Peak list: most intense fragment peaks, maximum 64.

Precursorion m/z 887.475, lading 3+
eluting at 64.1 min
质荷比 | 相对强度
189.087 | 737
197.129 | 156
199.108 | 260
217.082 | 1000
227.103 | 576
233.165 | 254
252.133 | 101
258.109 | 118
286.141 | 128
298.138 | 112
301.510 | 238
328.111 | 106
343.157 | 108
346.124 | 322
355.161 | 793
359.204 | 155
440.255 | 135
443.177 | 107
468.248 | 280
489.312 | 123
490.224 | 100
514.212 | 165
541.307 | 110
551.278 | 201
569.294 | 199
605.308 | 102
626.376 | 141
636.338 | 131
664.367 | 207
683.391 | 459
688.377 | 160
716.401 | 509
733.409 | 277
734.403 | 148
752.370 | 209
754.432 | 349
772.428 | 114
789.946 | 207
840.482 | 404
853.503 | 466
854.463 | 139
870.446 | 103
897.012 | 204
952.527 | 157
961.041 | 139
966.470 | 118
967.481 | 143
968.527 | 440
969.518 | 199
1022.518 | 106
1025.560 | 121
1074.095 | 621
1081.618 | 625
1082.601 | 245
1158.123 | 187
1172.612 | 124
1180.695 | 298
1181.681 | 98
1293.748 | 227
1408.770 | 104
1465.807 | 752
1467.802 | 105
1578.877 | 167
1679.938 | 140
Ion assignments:
489.312 y4
626.376 y5
683.391 y6
754.432 y7
853.503 y8
968.527 y9
1081.618 y10
541.307 y10++
1180.695 y11
1293.748 y12
1408.770 y13
1465.807 y14
733.409 y14++
1578.877 y15
789.946 y15++
1679.938 y16
840.482 y16++
897.012 y17++
961.041 y18++
1025.560 y19++
1074.095 y20++
1158.123 y22++
772.428 y22+++
217.082 b2
346.124 b3
443.177 b4
514.212 b5
952.527 y18-NH3++
328.111 b3-H2O
189.087 a2
199.108 int. EP-CO
227.103 int. EP
258.109 int. EQ
286.141 int. IGD
298.138 int. EPA
343.157 int. DVAG
355.161 int. PEQ
569.294 int. PEQLT
Sequences that fit:
#1 SEEPAPEQLTIGDLVIDVAGHSVKR [99%]
Mods: none
Bond coverage: 20 of 24
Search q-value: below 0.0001
Precursor neutral mass: 2659.403 Da
Order not fixed by the main ion series: S1-E2, S22-R25

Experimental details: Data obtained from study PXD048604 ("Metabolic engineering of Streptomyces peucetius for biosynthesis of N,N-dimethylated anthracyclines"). This sample is of Streptomyces peucetius subsp. caesius origin. Enzyme used for proteolysis: trypsin. Recorded with HCD fragmentation (instrument: Q Exactive HF).